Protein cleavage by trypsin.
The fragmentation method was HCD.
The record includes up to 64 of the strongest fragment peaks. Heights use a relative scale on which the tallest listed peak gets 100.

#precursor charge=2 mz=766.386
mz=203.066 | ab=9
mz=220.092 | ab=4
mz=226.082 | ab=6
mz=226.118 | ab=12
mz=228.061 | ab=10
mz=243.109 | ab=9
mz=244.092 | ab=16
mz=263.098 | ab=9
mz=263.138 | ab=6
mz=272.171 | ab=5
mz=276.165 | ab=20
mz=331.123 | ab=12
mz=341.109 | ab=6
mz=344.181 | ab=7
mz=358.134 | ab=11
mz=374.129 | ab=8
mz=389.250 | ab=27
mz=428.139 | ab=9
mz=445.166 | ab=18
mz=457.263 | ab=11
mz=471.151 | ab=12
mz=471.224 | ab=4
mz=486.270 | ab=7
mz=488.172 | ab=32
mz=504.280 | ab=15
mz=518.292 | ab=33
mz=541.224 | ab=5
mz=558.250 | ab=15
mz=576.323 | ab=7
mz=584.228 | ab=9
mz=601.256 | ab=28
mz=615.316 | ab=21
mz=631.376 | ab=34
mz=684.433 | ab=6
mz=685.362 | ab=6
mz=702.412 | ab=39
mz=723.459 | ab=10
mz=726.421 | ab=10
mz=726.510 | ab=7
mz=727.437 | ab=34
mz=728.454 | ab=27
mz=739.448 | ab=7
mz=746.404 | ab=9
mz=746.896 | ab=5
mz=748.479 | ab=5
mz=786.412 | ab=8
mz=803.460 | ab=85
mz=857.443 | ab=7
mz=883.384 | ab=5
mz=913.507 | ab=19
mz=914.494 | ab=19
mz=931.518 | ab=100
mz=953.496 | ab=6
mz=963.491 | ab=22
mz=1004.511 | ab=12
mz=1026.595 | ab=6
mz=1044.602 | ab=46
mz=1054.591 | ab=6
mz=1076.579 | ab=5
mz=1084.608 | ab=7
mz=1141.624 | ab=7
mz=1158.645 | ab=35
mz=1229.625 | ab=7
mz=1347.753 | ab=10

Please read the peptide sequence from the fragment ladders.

The neutral mass calculated from the precursor m/z 766.386 and charge 2+ is 1530.757 Da.

The y series goes from the C-terminus, and its starting value is water plus a proton (19.018):
y2 276.165: +257.147 = a gap, perhaps E + K, or R + T
y3 389.250: +113.085 = L/I
y4 518.292: +129.042 = E
y5 631.376: +113.084 = L/I
y6 702.412: +71.036 = A
y7 803.460: +101.048 = T
y8 931.518: +128.058 = Q
y9 1044.602: +113.084 = L/I
y10 1158.645: +114.043 = N
Interval from the last y ion to the full peptide (MH+): 373.12 = a gap (residues unknown)

b ions read from the N-terminal end; the starting point is a proton (1.007):
b ion 374.129: +373.122 = a gap (residues unknown)
b ion 488.172: +114.043 = N
b ion 601.256: +113.084 = L/I

Putting the steps together: [gap 373.122]NLQTALEL[gap 257.147]. This is not a full sequence. Mass does not tell L from I, so L stands for either.

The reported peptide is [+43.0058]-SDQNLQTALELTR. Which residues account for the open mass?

Gap 373.122 -> [+43.0058]-SDQ (373.123)
Gap 257.147 -> TR (257.149)
The whole peptide comes to 1530.764 Da, against 1530.757 measured.

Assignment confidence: near certain, 99%
Interpreted peaks:
- y2 +TR, 276.165
- y3 +L, 389.250
- y4 +E, 518.292
- y5 +L, 631.376
- y6 +A, 702.412
- y7 +T, 803.460
- y8 +Q, 931.518
- y9 +L, 1044.602
- y10 +N, 1158.645
- b3 +[+43.0058]-SDQ, 374.129
- b4 +N, 488.172
- b5 +L, 601.256
- y8-H2O, 913.507
- y8-NH3, 914.494
- y9-H2O, 1026.595
- y10-NH3, 1141.624
- b2-H2O, 228.061
- b5-NH3, 584.228
- b8-H2O, 883.384
- int(QN), 243.109
- int(DQ), 244.092
- int(ELT), 344.181
- int(DQN), 358.134
- int(LELT), 457.263